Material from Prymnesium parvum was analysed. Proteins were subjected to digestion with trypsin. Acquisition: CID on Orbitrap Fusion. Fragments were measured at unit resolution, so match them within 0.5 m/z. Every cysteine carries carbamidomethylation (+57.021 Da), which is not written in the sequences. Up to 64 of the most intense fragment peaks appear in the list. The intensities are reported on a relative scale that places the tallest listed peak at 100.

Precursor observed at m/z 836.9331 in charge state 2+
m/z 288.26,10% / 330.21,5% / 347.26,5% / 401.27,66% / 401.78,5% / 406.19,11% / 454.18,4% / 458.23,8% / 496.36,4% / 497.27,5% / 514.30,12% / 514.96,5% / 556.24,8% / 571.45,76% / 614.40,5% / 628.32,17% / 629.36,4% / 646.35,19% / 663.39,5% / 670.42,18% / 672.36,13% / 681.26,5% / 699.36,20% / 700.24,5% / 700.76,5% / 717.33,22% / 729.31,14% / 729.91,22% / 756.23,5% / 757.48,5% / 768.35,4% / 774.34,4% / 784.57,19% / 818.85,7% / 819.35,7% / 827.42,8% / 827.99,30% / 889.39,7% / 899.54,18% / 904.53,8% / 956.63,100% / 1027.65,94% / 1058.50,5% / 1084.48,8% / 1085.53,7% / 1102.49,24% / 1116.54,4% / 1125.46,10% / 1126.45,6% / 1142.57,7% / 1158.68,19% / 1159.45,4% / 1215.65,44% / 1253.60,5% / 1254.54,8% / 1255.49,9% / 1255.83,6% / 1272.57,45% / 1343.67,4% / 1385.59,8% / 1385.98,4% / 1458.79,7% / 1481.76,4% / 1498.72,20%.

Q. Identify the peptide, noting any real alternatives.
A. TLDQGMAGDNVGILIR, probability 0.99

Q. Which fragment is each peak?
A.
m/z 288.26: y2
m/z 401.27: y3
m/z 571.45: y5
m/z 670.42: y6
m/z 784.57: y7
m/z 899.54: y8
m/z 956.63: y9
m/z 1027.65: y10
m/z 1158.68: y11
m/z 1215.65: y12
m/z 1343.67: y13
m/z 672.36: y13(2+)
m/z 1458.79: y14
m/z 729.91: y14(2+)
m/z 330.21: b3
m/z 458.23: b4
m/z 646.35: b6
m/z 717.33: b7
m/z 774.34: b8
m/z 889.39: b9
m/z 1102.49: b11
m/z 1272.57: b13
m/z 1385.59: b14
m/z 1498.72: b15
m/z 496.36: y4-H2O
m/z 663.39: y13-H2O(2+)
m/z 497.27: b5-H2O
m/z 628.32: b6-H2O
m/z 699.36: b7-H2O
m/z 1084.48: b11-H2O
m/z 1142.57: b12-NH3
m/z 1254.54: b13-H2O
m/z 1255.49: b13-NH3
m/z 1481.76: b15-NH3
m/z 514.30: y4 or y10(2+)
m/z 827.99: parent-H2O(2+)

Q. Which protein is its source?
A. Elongation factor Tu (tufA, B7FC96), residues 187 to 202.

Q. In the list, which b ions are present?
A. b3, b4, b6, b7, b8, b9, b11, b13, b14 and b15.

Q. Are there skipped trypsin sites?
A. There are none.

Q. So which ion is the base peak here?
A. It is y9 at m/z 956.63: the last 9 residues (GDNVGILIR), charge 1+.